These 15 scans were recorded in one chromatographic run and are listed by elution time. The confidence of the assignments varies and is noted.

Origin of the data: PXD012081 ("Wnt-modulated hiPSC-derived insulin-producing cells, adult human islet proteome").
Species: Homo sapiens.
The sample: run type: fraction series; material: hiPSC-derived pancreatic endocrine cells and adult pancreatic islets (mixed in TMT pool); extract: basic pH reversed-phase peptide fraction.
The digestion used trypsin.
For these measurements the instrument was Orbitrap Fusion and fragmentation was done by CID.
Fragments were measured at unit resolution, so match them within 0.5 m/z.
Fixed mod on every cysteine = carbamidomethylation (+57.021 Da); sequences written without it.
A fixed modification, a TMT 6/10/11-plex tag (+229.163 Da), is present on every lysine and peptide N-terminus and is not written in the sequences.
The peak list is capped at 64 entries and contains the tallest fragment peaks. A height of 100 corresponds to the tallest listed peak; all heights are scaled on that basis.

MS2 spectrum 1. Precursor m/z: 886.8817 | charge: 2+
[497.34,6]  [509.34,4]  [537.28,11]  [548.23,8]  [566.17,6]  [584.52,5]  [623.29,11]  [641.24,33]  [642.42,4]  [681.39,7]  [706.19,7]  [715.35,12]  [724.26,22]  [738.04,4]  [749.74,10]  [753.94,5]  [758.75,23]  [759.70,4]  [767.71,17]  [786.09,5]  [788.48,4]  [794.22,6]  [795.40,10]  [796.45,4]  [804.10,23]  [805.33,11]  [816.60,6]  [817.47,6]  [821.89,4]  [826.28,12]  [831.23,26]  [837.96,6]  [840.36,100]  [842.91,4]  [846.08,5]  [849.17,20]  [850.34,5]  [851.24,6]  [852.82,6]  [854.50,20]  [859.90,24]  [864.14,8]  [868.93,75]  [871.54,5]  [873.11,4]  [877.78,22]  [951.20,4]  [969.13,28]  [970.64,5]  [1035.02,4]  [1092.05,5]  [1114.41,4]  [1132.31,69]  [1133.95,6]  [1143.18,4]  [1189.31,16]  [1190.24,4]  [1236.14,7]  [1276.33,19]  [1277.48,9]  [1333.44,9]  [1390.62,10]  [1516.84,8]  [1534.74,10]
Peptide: GSYGSGGSSYGSGGGSYG, probability 0.99
Formula: C71[13C]4H106N19[15N]O30
Theoretical neutral mass: 1771.7488 Da
Intensity explained: 39%
Precursor neutral mass: 1771.749 Da
Termini: one end was not made by the enzyme
Peak labels: [(641.24, "y8+"), (804.10, "y9+"), (537.28, "b3+"), (681.39, "b5+"), (795.40, "b7+"), (969.13, "b9+"), (1132.31, "b10+"), (1189.31, "b11+"), (1276.33, "b12+"), (1333.44, "b13+"), (1390.62, "b14+"), (1534.74, "b16+"), (786.09, "y9-H2O+"), (873.11, "y10-H2O+"), (951.20, "b9-H2O+"), (1114.41, "b10-H2O+"), (509.34, "a3+"), (854.50, "a8+"), (877.78, "precursor-H2O++"), (642.42, "y8+ iso1"), (796.45, "b7+ iso1"), (1190.24, "b11+ iso1"), (1277.48, "b12+ iso1")]

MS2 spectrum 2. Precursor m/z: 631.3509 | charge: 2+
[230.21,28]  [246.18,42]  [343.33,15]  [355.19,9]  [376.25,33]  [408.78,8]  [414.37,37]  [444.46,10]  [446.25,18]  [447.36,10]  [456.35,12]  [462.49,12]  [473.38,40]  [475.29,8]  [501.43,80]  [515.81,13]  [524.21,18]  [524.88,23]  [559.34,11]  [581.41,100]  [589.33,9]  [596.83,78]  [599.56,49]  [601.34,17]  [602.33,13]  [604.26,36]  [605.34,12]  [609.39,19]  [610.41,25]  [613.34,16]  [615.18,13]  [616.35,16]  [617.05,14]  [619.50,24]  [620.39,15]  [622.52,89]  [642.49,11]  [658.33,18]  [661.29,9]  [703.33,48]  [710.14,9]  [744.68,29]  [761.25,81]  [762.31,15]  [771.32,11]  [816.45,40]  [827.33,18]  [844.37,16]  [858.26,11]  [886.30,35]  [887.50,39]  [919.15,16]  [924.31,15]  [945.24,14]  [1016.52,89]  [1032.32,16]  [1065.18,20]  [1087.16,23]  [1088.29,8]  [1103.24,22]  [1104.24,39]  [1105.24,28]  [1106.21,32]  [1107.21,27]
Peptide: SSAEVIAQ[+0.9840]AR, probability 0.99
Formula: C50[13C]4H93N14[15N]O19
Theoretical neutral mass: 1260.6877 Da
Intensity explained: 31%
Precursor neutral mass: 1260.687 Da
Peak labels: [(246.18, "y2+"), (446.25, "y4+"), (559.34, "y5+"), (658.33, "y6+"), (473.38, "y9++"), (475.29, "b3+"), (604.26, "b4+"), (703.33, "b5+"), (816.45, "b6+"), (887.50, "b7+"), (1016.52, "b8+"), (376.25, "a2+"), (622.52, "precursor-H2O++"), (605.34, "b4+ iso1")]

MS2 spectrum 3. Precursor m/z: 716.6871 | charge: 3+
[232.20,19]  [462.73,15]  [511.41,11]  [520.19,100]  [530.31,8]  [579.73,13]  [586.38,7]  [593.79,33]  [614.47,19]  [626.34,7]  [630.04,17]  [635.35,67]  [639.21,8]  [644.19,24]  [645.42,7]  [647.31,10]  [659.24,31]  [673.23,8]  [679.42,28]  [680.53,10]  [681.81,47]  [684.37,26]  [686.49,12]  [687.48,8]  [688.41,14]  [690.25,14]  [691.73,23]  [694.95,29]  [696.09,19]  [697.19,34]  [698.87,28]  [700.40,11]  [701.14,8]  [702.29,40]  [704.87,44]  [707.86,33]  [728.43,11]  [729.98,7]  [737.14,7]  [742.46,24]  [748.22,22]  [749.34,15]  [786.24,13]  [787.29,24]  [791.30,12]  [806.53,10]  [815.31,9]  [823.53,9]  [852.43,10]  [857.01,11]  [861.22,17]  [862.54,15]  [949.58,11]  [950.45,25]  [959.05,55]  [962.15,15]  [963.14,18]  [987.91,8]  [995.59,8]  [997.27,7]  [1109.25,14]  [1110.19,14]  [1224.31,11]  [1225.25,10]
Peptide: ATQQ[+0.9840]QHDFTLTQTADGR, probability 0.80 or ATQ[+0.9840]QQHDFTLTQTADGR, probability 0.10 or ATQQQ[+0.9840]HDFTLTQTADGR, probability 0.05
The peaks do not settle the modification site.
Precursor neutral mass: 2147.039 Da
Peak labels, taking the likeliest candidate: [(647.31, "y6+"), (748.22, "y7+"), (861.22, "y8+"), (681.81, "y12++"), (530.31, "b3+"), (659.24, "b4+"), (787.29, "b5+"), (462.73, "b6++"), (520.19, "b7++"), (593.79, "b8++"), (644.19, "b9++"), (815.31, "b12++"), (959.05, "b15++"), (987.91, "b16++"), (673.23, "y12-NH3++"), (635.35, "b9-H2O++"), (691.73, "b10-H2O++"), (742.46, "b11-H2O++"), (806.53, "b12-H2O++"), (857.01, "b13-H2O++")]

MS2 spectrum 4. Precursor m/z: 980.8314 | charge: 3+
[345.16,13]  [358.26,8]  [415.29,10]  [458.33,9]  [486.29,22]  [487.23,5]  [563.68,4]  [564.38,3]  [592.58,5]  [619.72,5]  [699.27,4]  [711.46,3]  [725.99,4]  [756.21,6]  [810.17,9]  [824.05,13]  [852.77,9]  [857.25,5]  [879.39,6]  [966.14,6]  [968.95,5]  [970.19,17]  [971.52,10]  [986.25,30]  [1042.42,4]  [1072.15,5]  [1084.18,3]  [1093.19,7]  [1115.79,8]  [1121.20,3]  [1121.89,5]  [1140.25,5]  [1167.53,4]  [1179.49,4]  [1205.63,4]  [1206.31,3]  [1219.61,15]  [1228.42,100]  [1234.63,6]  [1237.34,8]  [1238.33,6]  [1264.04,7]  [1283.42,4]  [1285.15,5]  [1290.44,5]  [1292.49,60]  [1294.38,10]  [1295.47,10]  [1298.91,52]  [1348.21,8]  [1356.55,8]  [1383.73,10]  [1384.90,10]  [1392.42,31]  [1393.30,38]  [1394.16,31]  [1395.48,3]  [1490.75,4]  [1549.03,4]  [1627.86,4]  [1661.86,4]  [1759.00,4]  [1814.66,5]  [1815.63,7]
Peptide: QGAPGASGDRGPP[+15.9949]GPVGPP[+15.9949]GLTGPAGEP[+15.9949]GR, probability 0.60 or QGAPGASGDRGP[+15.9949]PGPVGPP[+15.9949]GLTGPAGEP[+15.9949]GR, probability 0.10
The peaks do not settle the modification site.
Precursor neutral mass: 2939.472 Da
Peak labels, taking the likeliest candidate: [(345.16, "y3+"), (699.27, "y7+"), (756.21, "y8+"), (857.25, "y9+"), (1140.25, "y12+"), (1237.34, "y13+"), (1294.38, "y14+"), (879.39, "y19++"), (1814.66, "y20+"), (1115.79, "y24++"), (1179.49, "y26++"), (1228.42, "y27++"), (1292.49, "y29++"), (415.29, "b2+"), (563.68, "b10++"), (824.05, "b16++"), (852.77, "b17++"), (1042.42, "b21++"), (1121.20, "b23++"), (1205.63, "b25++"), (1298.91, "b27++"), (1383.73, "b29++"), (970.19, "y10+ or b9+"), (986.25, "y21++ or b20++"), (1393.30, "y15+ or b13+"), (1238.33, "y13+ iso1"), (1295.47, "y14+ iso1"), (1815.63, "y20+ iso1")]

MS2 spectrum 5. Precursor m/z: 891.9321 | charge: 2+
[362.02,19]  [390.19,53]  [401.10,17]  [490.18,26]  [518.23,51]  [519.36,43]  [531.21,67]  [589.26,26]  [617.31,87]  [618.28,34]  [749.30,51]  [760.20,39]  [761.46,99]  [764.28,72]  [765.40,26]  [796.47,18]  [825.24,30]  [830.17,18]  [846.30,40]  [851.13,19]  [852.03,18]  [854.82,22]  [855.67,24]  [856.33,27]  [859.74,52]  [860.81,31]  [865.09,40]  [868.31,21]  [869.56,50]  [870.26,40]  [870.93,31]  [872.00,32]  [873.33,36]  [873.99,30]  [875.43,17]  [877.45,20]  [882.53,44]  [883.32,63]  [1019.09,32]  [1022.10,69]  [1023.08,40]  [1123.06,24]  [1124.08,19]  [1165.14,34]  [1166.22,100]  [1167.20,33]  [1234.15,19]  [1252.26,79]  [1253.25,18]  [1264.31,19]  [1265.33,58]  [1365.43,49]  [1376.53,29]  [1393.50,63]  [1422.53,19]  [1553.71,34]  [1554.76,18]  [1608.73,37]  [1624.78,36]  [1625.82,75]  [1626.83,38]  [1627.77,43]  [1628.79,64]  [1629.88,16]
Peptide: CQVFEETQ[+0.9840]IGGER, probability 0.95
Formula: C72[13C]4H120N19[15N]O27S
Theoretical neutral mass: 1781.8457 Da
Intensity explained: 46%
Precursor neutral mass: 1781.850 Da
Peak labels: [(531.21, "y5+"), (761.46, "y7+"), (1019.09, "y9+"), (1166.22, "y10+"), (1265.33, "y11+"), (1393.50, "y12+"), (390.19, "b1+"), (518.23, "b2+"), (617.31, "b3+"), (764.28, "b4+"), (1252.26, "b8+"), (1365.43, "b9+"), (1422.53, "b10+"), (1608.73, "b12+"), (401.10, "y4-NH3+"), (1376.53, "y12-NH3+"), (875.43, "b5-H2O+"), (362.02, "a1+"), (490.18, "a2+"), (589.26, "a3+"), (882.53, "precursor-H2O++"), (618.28, "b3+ iso1"), (765.40, "b4+ iso1"), (1167.20, "y10+ iso1"), (1253.25, "b8+ iso1")]

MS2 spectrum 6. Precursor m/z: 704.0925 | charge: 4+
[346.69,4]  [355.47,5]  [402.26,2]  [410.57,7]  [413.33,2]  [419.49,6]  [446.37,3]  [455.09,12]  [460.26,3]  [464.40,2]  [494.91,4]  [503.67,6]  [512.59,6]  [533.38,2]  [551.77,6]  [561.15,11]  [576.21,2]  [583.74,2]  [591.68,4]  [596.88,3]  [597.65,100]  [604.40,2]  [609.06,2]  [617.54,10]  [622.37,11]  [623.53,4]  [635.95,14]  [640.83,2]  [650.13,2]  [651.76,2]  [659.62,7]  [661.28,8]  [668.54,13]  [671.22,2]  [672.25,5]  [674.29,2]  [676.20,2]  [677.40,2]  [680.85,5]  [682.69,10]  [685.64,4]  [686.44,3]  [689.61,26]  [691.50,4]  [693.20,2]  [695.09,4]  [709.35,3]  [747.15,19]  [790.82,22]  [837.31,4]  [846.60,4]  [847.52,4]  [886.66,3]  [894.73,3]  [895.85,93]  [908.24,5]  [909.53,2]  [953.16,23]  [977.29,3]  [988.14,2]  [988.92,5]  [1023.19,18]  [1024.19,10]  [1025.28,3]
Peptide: SFSASQADPLSDPDQM[+15.9949]NEDKR as its M+1 isotope, probability 0.50 or SFSASQADPLSDPDQM[+15.9949]N[+0.9840]EDKR, probability 0.35 or SFSASQADPLSDPDQ[+0.9840]M[+15.9949]NEDKR, probability 0.05
The extra dalton could be deamidation or an isotope peak.
Precursor neutral mass: 2812.341 Da (M+1 peak)
Peak labels, taking the likeliest candidate: [(689.61, "y9++"), (747.15, "y10++"), (790.82, "y11++"), (895.85, "y13++"), (597.65, "y13+++"), (635.95, "y14+++"), (622.37, "b4+"), (837.31, "b6+"), (908.24, "b7+"), (1023.19, "b8+"), (617.54, "b10++"), (661.28, "b11++"), (953.16, "y14++ or b16-H2O++"), (623.53, "b4+ iso1"), (1024.19, "b8+ iso1")]

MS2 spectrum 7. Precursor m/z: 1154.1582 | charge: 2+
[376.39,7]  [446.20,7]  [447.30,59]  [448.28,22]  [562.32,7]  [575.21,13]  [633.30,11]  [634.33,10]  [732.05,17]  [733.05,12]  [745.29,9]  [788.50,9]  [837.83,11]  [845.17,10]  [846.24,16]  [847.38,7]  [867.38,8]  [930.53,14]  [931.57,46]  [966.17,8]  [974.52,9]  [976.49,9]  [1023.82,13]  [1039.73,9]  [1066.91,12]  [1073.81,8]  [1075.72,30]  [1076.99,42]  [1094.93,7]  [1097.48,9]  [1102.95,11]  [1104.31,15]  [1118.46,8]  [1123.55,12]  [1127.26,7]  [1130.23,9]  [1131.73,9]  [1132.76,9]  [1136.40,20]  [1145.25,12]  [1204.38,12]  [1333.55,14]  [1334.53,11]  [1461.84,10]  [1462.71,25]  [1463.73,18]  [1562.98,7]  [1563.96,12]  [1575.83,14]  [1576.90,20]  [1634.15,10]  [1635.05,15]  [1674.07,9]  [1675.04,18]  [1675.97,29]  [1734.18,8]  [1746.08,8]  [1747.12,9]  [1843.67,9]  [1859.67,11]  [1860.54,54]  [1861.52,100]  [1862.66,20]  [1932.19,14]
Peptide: SEEVATKEELVADAK as its M+1 isotope, probability 0.99
Formula: C92[13C]12H175N20[15N]3O34
Theoretical neutral mass: 2305.2985 Da
Intensity explained: 19%
Precursor neutral mass: 2306.302 Da (M+1 peak)
Peak labels: [(376.39, "y1+"), (447.30, "y2+"), (562.32, "y3+"), (633.30, "y4+"), (974.52, "y7+"), (446.20, "b2+"), (575.21, "b3+"), (745.29, "b5+"), (846.24, "b6+"), (1461.84, "b9+"), (1674.07, "b11+"), (966.17, "b14++"), (448.28, "y2+ iso1"), (847.38, "b6+ iso1")]

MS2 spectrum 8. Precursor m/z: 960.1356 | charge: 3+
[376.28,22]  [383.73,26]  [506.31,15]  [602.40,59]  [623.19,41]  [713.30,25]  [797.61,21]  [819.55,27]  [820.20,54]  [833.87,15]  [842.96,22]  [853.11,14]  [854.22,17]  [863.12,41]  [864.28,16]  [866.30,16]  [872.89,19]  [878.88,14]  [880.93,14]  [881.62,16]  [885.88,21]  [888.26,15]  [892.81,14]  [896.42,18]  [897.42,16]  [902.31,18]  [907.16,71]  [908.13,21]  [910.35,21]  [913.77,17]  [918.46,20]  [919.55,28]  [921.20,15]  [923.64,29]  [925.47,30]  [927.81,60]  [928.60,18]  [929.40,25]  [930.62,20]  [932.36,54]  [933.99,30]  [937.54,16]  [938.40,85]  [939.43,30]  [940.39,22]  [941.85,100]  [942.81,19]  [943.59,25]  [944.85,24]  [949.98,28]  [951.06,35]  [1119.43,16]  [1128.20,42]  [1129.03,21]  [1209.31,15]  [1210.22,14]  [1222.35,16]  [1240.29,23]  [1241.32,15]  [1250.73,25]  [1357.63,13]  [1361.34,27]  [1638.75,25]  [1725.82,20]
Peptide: DYN[+0.9840]ASASTISPPSSMEEDKFSR, probability 0.60
Precursor neutral mass: 2877.385 Da
Peak labels: [(383.73, "y4++"), (881.62, "y5+"), (1357.63, "y9+"), (1638.75, "y12+"), (820.20, "y12++"), (1725.82, "y13+"), (863.12, "y13++"), (1128.20, "y19++"), (623.19, "b3+")]

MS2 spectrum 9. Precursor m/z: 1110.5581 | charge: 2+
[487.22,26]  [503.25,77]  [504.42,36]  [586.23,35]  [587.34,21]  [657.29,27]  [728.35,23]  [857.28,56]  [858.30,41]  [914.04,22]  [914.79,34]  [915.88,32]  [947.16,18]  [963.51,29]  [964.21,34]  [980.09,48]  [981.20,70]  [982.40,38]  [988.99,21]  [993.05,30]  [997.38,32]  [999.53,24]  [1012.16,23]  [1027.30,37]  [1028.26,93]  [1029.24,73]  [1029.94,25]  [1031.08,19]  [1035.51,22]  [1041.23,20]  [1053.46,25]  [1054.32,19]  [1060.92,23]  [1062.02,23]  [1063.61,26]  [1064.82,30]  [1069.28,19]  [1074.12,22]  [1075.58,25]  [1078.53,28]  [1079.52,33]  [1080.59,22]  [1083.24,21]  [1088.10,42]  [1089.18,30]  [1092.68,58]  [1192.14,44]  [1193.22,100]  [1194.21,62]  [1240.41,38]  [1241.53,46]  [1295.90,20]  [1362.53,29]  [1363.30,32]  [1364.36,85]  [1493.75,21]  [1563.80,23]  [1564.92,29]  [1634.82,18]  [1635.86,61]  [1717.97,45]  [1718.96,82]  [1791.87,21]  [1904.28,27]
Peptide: SLGVAAEGLPDQ[+0.9840]YADGEAAR, probability 0.65
Precursor neutral mass: 2219.102 Da
Peak labels: [(503.25, "y5+"), (981.20, "y9+"), (1193.22, "y11+"), (1363.30, "y13+"), (487.22, "b3+"), (586.23, "b4+"), (657.29, "b5+"), (728.35, "b6+"), (857.28, "b7+"), (1027.30, "b9+"), (999.53, "a9+"), (1194.21, "y11+ iso1")]

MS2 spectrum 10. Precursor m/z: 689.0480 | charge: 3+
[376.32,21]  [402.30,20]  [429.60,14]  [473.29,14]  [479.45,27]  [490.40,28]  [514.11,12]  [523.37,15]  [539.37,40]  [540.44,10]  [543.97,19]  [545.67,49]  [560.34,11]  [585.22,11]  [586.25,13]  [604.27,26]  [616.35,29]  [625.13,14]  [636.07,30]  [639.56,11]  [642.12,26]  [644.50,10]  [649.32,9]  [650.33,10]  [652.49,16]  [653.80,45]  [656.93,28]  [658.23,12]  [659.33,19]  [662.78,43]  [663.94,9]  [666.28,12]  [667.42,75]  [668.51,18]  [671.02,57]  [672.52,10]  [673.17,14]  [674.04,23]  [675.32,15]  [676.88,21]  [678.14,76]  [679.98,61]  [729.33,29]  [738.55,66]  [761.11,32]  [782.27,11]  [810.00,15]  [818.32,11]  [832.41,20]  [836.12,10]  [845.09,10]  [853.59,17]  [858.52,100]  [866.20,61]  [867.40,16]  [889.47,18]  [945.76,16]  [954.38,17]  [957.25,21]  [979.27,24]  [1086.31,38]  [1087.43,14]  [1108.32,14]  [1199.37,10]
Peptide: TVN[+0.9840]ALEVELQAQHNLR, probability 0.95
Formula: C86[13C]4H150N25[15N]O29
Theoretical neutral mass: 2064.1167 Da
Intensity explained: 39%
Precursor neutral mass: 2064.122 Da
Peak labels: [(539.37, "y4+"), (667.42, "y5+"), (738.55, "y6+"), (866.20, "y7+"), (490.40, "y8++"), (604.27, "y10++"), (761.11, "y13++"), (818.32, "y14++"), (616.35, "b4+"), (729.33, "b5+"), (858.52, "b6+"), (543.97, "b8++"), (832.41, "b13++"), (889.47, "b14++"), (649.32, "y5-H2O+"), (650.33, "y5-NH3+"), (402.30, "y3+ or a2+"), (540.44, "y4+ iso1"), (668.51, "y5+ iso1")]

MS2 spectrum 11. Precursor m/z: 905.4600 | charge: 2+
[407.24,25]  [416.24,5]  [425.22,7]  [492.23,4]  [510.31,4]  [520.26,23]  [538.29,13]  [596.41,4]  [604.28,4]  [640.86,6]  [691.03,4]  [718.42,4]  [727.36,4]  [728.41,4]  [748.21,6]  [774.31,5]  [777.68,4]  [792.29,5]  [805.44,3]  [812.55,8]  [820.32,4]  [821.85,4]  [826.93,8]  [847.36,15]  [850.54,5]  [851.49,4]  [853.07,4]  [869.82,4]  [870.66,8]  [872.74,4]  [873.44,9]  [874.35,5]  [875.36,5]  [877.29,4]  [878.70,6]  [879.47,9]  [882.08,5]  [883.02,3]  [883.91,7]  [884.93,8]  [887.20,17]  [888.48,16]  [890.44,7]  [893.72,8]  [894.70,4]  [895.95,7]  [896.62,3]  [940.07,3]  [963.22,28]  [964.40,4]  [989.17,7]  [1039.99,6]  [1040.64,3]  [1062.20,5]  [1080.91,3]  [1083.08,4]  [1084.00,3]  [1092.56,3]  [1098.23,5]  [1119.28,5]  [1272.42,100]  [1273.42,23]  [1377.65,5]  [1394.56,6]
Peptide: ADQ[+0.9840]FEYVMYGK, probability 0.35
Precursor neutral mass: 1808.905 Da
Peak labels: [(596.41, "y3+"), (727.36, "y4+"), (1394.56, "y9+")]

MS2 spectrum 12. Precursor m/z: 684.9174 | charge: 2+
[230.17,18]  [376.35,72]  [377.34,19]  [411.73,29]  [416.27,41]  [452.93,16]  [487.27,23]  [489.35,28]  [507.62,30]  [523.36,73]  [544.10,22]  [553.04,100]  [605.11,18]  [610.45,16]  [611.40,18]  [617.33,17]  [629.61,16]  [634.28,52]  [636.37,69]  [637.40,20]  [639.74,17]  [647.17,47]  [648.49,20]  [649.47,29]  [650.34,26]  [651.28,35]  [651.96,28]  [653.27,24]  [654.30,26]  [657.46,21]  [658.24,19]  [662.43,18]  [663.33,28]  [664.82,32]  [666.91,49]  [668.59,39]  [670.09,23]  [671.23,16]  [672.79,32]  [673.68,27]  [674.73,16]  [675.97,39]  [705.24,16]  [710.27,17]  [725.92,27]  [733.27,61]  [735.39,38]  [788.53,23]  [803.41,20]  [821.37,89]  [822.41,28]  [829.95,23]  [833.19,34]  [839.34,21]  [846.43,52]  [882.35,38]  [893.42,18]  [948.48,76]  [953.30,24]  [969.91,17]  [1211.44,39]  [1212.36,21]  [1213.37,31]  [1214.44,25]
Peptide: GQ[+0.9840]AFVIFK, probability 0.98
Formula: C61[13C]8H107N11[15N]2O15
Theoretical neutral mass: 1367.8219 Da
Intensity explained: 31%
Precursor neutral mass: 1367.820 Da
Peak labels: [(376.35, "y1+"), (523.36, "y2+"), (636.37, "y3+"), (735.39, "y4+"), (882.35, "y5+"), (953.30, "y6+"), (416.27, "b2+"), (487.27, "b3+"), (634.28, "b4+"), (733.27, "b5+"), (846.43, "b6+"), (617.33, "b4-NH3+"), (675.97, "precursor-H2O++"), (377.34, "y1+ iso1"), (637.40, "y3+ iso1")]

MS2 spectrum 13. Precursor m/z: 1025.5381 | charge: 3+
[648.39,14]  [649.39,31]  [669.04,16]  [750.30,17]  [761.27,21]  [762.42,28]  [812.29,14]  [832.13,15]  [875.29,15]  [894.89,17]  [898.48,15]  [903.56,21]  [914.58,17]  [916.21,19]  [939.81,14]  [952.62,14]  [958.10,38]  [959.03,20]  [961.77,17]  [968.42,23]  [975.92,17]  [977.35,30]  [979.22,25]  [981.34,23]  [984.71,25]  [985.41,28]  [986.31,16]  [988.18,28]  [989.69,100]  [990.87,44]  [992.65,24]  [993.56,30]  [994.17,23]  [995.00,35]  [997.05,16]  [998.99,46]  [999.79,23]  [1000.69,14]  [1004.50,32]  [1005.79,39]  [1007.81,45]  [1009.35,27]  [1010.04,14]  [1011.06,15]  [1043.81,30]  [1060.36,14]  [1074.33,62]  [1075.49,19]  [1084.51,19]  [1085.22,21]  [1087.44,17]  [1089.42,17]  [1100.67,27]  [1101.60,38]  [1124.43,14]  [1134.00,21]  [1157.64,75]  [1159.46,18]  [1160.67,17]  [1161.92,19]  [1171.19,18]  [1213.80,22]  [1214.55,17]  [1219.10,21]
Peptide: ISGVALHDQ[+0.9840]GQYECQAVNIIGSQK, probability 0.20 or ISGVALHDQGQ[+0.9840]YECQAVNIIGSQK, probability 0.15
The peaks do not settle the modification site.
Precursor neutral mass: 3073.592 Da
Peak labels, taking the likeliest candidate: [(648.39, "y4+"), (761.27, "y5+"), (1084.51, "y17++"), (669.04, "b11++"), (750.30, "b12++"), (894.89, "b14++"), (1043.81, "b17++"), (1157.64, "b19++")]

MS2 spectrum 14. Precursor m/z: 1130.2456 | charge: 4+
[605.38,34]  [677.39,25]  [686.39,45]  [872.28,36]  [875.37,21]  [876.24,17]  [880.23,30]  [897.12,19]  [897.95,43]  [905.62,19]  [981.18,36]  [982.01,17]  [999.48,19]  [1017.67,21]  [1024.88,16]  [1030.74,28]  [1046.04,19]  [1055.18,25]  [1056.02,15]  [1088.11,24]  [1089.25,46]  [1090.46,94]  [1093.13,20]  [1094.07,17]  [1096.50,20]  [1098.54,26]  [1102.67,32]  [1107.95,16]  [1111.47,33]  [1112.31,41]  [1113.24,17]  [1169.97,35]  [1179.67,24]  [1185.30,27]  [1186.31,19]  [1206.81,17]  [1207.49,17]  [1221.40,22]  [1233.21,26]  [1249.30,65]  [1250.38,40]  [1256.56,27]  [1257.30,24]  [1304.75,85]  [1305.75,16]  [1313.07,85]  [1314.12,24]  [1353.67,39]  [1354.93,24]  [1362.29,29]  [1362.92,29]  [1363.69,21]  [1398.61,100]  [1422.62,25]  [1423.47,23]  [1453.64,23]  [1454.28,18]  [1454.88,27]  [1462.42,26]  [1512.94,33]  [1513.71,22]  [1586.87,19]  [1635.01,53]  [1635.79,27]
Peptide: LQSGAWGCCPFTQAVCCEDHIHCCPAGFTCDTQK as its M+1 isotope, probability 0.85
Formula: C183[13C]8H288N52[15N]2O59S7
Theoretical neutral mass: 4515.9450 Da
Intensity explained: 45%
Precursor neutral mass: 4516.953 Da (M+1 peak)
Peak labels: [(605.38, "y3+"), (880.23, "y5+"), (981.18, "y6+"), (1185.30, "y8+"), (1256.56, "y9+"), (677.39, "y10++"), (1030.74, "y15++"), (1233.21, "y18++"), (1313.07, "y19++"), (1362.29, "y20++"), (1462.42, "y22++"), (1512.94, "y23++"), (1635.01, "y25++"), (686.39, "b5+"), (872.28, "b6+"), (1089.25, "b8+"), (1249.30, "b9+"), (1422.62, "b22++"), (1111.47, "b26+++"), (1304.75, "b31+++"), (1221.40, "a9+"), (982.01, "y6+ iso1"), (1186.31, "y8+ iso1"), (1250.38, "b9+ iso1")]

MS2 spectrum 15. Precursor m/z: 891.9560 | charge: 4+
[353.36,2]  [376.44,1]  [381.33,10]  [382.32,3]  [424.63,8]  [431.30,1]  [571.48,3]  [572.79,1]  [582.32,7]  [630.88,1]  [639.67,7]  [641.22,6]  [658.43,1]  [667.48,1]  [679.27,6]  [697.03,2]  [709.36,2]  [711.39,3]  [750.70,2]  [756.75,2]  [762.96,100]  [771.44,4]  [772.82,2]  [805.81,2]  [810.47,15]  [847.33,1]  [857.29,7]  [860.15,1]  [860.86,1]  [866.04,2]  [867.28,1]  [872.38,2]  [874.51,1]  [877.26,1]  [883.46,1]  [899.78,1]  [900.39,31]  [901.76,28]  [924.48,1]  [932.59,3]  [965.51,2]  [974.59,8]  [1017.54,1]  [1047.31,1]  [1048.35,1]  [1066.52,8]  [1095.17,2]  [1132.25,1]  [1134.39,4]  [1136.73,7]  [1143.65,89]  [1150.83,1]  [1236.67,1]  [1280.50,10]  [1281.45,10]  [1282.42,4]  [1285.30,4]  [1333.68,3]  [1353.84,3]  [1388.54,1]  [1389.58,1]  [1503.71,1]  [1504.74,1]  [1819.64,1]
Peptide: LLDSLEPPGEPGPSTN[+0.9840]IPENDTVDGREEK, probability 0.60 or LLDSLEPPGEPGPSTNIPEN[+0.9840]DTVDGREEK, probability 0.20
The peaks do not settle the modification site.
Precursor neutral mass: 3563.795 Da
Peak labels, taking the likeliest candidate: [(866.04, "y13++"), (571.48, "b3+"), (771.44, "b5+"), (900.39, "b6+"), (1280.50, "b10+"), (974.59, "b17++"), (1281.45, "b10+ iso1")]